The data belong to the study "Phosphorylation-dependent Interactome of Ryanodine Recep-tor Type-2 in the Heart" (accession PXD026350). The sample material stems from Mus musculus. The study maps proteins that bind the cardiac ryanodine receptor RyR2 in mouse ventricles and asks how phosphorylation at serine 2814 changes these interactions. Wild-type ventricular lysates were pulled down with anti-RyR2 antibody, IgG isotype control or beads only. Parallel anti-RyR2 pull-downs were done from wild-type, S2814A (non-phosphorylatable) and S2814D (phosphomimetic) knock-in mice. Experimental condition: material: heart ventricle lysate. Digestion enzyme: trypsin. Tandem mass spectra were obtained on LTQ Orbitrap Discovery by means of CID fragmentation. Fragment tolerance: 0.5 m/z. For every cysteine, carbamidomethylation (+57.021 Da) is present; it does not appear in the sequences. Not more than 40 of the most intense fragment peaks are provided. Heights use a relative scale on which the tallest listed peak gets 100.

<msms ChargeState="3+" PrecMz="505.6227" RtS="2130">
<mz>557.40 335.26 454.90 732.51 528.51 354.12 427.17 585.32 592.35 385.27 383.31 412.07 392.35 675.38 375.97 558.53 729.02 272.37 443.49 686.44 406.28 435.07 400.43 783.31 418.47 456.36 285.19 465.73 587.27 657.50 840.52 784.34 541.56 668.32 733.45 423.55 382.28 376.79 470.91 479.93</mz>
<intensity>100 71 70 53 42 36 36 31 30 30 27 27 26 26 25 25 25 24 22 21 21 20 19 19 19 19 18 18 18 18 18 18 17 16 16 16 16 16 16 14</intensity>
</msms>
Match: RAATKFGPETAIPR - very high
PTMs: none; Elemental formula: C67H111N21O19; Monoisotopic mass: 1513.8365 Da; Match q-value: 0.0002; Observed mass: 1513.846 Da; Stretches of unproven order: R1-T4, P13-R14
Peaks accounted for:
272.37	y2
354.12	b10(3+)
382.28	b4-18
383.31	b4-17 or y7-18(2+)
385.27	y3
392.35	y7(2+)
400.43	b4
456.36	y4
470.91	b9-18(2+)
479.93	b9(2+)
528.51	b5
557.40	y5
657.50	b6-18
675.38	b6
686.44	y6
732.51	b7
733.45	b7 isotope
783.31	y7
840.52	y8